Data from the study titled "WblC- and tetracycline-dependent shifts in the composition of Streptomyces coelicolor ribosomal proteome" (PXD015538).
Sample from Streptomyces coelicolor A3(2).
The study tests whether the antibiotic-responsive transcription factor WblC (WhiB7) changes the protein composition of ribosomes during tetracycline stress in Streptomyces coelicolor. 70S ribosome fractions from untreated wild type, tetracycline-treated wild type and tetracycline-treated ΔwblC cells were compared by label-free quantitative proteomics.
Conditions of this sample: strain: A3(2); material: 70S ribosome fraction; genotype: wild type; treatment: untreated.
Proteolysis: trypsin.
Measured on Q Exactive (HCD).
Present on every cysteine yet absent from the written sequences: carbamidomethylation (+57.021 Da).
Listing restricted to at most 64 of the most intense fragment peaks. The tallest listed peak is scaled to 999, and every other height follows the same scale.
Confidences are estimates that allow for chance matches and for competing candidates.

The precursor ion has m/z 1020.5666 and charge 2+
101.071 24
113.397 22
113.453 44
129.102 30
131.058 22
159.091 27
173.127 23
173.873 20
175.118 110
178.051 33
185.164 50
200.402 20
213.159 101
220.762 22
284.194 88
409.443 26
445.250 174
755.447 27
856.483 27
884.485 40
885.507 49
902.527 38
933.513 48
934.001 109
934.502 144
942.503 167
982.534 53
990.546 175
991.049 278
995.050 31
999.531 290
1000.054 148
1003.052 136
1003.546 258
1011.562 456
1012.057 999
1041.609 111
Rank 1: VIAAFPREDRVLVEGVNR (90%)
Elemental formula: C90H150N28O26; Theoretical neutral mass: 2039.1276 Da; Share of listed intensity explained: 58%; Organism: Streptomyces coelicolor; Residues the ladder does not order: V1-I2, A4-R7, V11-E14, G15-N17
Explained peaks: y1 at 175.118; a2 at 185.164; b2 at 213.159; b3 at 284.194; y4 at 445.250; b7 at 755.447; b8 at 884.485; y8 at 885.507; b17++ at 933.513; b9 at 999.531; prec-H2O++ at 1011.562; prec-NH3++ at 1012.057; y9 at 1041.609